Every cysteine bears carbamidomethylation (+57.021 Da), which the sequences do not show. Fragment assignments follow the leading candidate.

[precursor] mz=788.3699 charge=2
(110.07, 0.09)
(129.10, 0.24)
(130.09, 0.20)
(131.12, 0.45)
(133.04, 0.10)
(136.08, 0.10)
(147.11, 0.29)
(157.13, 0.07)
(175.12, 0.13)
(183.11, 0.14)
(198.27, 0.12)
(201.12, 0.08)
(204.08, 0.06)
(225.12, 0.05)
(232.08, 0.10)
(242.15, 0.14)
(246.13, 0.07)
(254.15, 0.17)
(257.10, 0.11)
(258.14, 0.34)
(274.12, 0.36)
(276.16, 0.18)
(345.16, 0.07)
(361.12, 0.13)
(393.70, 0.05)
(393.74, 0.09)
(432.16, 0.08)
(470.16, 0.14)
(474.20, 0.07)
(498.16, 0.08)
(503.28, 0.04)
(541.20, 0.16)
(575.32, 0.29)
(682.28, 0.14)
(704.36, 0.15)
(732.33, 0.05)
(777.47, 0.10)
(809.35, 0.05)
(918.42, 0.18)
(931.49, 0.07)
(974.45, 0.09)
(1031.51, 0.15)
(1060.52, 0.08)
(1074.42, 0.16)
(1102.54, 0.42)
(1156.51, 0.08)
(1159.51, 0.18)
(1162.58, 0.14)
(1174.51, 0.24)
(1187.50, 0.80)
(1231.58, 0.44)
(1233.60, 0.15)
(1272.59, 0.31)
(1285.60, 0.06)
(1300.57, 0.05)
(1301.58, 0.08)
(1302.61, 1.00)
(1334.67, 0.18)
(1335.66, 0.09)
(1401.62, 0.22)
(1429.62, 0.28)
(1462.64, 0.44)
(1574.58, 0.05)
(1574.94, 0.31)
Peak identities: y1 at 147.11, y2 at 276.16, y4 at 503.28, y7 at 918.42, y8 at 1031.51, y9 at 1102.54, y10 at 1231.58, y11 at 1302.61, y12 at 1462.64, b2 at 274.12, b3 at 345.16, b4 at 474.20, b7 at 809.35, b10 at 1187.50, b12 at 1429.62, y1-H2O at 129.10, y1-NH3 at 130.09, y2-H2O at 258.14, y11-NH3 at 1285.60, a2 at 246.13, a10 at 1159.51, a12 at 1401.62, int(CA-CO) at 204.08, int(CA) at 232.08, int(CAE) at 361.12, int(CAEA) at 432.16, imm C(cam) at 133.04, imm Y at 136.08
Proposed peptide: ICAEALETYNIEK with a sodium ion in place of a proton (+21.982 Da); the site is not settled - 90%

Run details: This sample is of Schistosoma mansoni origin. Experimental condition: material: esophageal fragment; time: adult, 45 days after mouse infection. Enzyme used for proteolysis: trypsin.